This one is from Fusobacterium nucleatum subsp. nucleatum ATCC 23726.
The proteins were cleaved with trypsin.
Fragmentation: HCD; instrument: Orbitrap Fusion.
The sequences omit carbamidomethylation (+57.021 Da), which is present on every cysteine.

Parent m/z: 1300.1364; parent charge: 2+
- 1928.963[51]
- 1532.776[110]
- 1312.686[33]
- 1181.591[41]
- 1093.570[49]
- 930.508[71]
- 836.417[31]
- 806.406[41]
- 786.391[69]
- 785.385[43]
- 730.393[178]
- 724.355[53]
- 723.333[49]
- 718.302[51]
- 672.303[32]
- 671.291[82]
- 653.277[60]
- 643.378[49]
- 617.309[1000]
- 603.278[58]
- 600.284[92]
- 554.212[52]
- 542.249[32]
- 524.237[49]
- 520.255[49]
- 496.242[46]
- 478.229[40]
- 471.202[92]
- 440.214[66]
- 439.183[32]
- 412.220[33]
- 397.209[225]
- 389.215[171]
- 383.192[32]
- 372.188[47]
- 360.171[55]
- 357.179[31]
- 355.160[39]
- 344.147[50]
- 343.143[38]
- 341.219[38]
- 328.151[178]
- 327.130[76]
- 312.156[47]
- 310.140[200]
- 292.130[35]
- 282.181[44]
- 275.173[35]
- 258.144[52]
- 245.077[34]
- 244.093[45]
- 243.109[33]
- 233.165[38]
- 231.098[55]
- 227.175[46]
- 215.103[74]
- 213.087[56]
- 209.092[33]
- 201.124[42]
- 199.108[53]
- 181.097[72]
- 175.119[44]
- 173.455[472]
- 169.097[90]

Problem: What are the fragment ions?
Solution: y2 +QK at 275.173, y3 +N at 389.215, y4 +M at 520.255, y5 +P at 617.309, y6 +I at 730.393, y8 +SI at 930.508, y9 +Y at 1093.570, y13 at 1532.776, y17 at 1928.963, b2 +VD at 215.103, b3 +E at 344.147, b5 +PT at 542.249, b6 +E at 671.291, y2-NH3 at 258.144, y3-NH3 at 372.188, y5-NH3 at 600.284, b5-H2O at 524.237, b6-H2O at 653.277, internal-PA at 169.097, internal-PT-H2O at 181.097, internal-PT at 199.108, internal-SI at 201.124, internal-DP at 213.087, internal-II at 227.175, internal-TE at 231.098, internal-NQ at 243.109, internal-DE at 245.077, internal-PAL at 282.181, internal-EPT-H2O at 310.140, internal-DPN at 327.130, internal-EPT at 328.151, internal-PMN at 343.143, internal-PALD at 397.209, internal-LDPN at 440.214, internal-PMNQ at 471.202, internal-PTEPA at 496.242, internal-PNDLY at 603.278

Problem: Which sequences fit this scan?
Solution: VDEPTEPALDPNDLYSIIPMNQK, high, 99%

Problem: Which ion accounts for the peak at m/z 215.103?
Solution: The m/z 215.103 peak is b2, meaning the first 2 residues (VD), charge 1+.

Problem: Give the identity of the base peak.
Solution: m/z 617.309 is y5: the last 5 residues (PMNQK), charge 1+.